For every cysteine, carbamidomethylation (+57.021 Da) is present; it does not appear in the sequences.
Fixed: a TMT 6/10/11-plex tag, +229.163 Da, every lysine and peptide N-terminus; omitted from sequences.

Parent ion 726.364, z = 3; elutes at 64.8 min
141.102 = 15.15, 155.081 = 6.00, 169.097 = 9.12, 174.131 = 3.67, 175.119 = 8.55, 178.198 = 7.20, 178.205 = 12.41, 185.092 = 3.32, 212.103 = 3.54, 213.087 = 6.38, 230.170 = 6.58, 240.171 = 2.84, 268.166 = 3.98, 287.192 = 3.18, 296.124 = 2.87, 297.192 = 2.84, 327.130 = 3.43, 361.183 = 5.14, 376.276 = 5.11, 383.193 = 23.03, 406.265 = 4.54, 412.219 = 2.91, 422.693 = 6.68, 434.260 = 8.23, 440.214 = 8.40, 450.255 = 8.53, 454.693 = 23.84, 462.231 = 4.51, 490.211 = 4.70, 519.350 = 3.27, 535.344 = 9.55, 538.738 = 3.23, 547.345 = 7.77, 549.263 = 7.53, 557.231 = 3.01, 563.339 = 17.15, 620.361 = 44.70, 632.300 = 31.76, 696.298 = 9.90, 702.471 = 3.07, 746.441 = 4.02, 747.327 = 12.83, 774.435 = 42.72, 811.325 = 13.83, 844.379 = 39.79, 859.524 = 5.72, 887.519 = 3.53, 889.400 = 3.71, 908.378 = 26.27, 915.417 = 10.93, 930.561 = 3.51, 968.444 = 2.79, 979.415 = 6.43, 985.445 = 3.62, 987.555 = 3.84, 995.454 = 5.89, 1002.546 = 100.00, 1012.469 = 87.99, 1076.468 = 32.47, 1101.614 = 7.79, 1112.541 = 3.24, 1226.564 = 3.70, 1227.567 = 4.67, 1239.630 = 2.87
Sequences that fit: no confident match
Observed mass: 2176.070 Da

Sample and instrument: The sample derives from Mus musculus. Experimental condition: run type: fraction series; material: liver; genotype: Hlcs floxed; time: 24 h fasted; tmt mix: eGFP-injected control and iCre-injected Hlcs liver knockout; fraction: 23. Proteins were cut into peptides with trypsin. Spectra were recorded on Orbitrap Fusion Lumos using HCD fragmentation.